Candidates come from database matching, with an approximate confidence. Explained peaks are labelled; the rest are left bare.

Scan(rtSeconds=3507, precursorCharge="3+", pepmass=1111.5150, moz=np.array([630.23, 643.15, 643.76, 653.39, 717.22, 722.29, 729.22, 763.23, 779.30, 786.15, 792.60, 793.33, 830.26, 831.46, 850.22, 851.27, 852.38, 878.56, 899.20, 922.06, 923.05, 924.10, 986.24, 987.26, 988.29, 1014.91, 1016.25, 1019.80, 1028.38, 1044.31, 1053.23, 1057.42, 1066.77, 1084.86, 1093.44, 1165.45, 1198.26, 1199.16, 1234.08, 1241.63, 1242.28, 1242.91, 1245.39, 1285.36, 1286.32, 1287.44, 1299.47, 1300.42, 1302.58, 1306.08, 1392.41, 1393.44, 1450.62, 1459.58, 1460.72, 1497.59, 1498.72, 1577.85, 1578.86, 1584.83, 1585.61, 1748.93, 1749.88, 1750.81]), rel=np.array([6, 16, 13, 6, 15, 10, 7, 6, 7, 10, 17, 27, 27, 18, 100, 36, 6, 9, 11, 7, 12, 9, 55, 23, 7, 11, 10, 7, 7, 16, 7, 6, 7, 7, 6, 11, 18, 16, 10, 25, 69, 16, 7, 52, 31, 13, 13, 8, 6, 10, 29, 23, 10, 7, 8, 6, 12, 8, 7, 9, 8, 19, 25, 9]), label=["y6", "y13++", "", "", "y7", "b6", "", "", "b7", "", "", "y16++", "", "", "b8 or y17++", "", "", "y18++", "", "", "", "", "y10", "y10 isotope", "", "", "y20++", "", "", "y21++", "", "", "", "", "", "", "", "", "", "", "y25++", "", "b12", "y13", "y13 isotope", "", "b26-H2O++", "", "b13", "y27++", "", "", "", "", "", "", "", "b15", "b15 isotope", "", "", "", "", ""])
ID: (tmt)-GPP(ox)GPAGAP(ox)GPQGFQGNP(ox)GEP(ox)GEP(ox)GVSGPM(ox)GPR (prob. 0.15) / (tmt)-GPP(ox)GPAGAP(ox)GPQGFQGNP(ox)GEP(ox)GEP(ox)GVSGP(ox)MGPR (prob. 0.10) / (tmt)-GPP(ox)GPAGAP(ox)GPQGFQGNP(ox)GEP(ox)GEP(ox)GVSGPMGP(ox)R (prob. 0.10)
Positional isomers that this scan does not fully resolve.

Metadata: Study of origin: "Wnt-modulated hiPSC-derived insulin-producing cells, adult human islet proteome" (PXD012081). Taxon: Homo sapiens. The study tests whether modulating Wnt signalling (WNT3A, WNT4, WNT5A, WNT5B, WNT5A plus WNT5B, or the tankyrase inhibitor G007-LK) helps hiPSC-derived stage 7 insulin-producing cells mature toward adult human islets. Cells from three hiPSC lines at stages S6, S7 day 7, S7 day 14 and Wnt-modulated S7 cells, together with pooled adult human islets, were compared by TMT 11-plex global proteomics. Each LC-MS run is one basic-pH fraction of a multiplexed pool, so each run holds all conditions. Conditions of this sample: run type: fraction series; material: hiPSC-derived pancreatic endocrine cells and adult pancreatic islets (mixed in TMT pool); extract: basic pH reversed-phase peptide fraction. The protease here was trypsin. Instrument: Orbitrap Fusion, CID. Fragment tolerance: 0.5 m/z.